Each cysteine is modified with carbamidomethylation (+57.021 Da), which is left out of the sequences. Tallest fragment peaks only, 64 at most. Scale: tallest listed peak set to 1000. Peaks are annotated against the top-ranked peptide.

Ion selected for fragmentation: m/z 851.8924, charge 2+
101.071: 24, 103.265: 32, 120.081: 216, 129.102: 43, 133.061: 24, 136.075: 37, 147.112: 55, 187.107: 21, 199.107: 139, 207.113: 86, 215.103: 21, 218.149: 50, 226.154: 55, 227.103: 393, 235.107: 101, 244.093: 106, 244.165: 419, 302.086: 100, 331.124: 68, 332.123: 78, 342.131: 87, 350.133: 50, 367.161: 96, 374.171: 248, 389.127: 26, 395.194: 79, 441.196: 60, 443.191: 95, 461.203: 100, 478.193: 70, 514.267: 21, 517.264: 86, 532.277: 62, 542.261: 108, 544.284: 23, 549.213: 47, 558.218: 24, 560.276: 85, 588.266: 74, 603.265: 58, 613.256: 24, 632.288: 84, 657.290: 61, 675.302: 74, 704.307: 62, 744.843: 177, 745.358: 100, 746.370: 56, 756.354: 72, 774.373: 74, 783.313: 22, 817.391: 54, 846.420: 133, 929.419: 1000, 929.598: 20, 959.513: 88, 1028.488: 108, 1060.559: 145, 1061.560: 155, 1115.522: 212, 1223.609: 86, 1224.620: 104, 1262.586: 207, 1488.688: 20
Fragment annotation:
- y1 +K, 147.112
- y2 +A, 218.149
- y4 +YY, 544.284
- y5 +C, 704.307
- y7 +PQ, 929.419
- y8 +V, 1028.488
- y9 +S, 1115.522
- y10 +F, 1262.586
- y12 +PE, 1488.688
- y12 2+, 744.843
- b2 +VD, 215.103
- b4 +PE, 441.196
- b5 +F, 588.266
- b6 +S, 675.302
- b7 +V, 774.373
- y1-H2O, 129.102
- b6-H2O, 657.290
- b7-H2O, 756.354
- a2, 187.107
- a5, 560.276
- a7, 746.370
- int(DPE), 342.131
- int(PEF), 374.171
- int(PEFS), 461.203
- int(PQCY), 549.213
- int(PQCYYA), 783.313
- immonium Q, 101.071
- immonium F, 120.081
- immonium Y, 136.075
Best match: VDPEFSVPQCYYAK (99%)
Modifications: only the fixed ones; Theoretical neutral mass: 1701.7709 Da; Intensity explained: 50%; Neutral mass: 1701.770 Da; Residues whose order the peaks leave open: V1-D2, P3-E4, P8-Q9
Probably co-isolated: FSDQYTLTIDSADPK (2+, m/z 850.90): b2 235.107, y2 244.165, b3 350.133, b4 478.193, y5 517.264, y6 632.288, y8 846.420, y10 1060.559, y11 1223.609

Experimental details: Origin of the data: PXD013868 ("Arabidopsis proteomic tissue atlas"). Species of origin: Arabidopsis thaliana. The sample: strain: Columbia-0; genotype: wild type. Digestion of the proteins employed trypsin. Data were collected with HCD fragmentation on Q Exactive HF.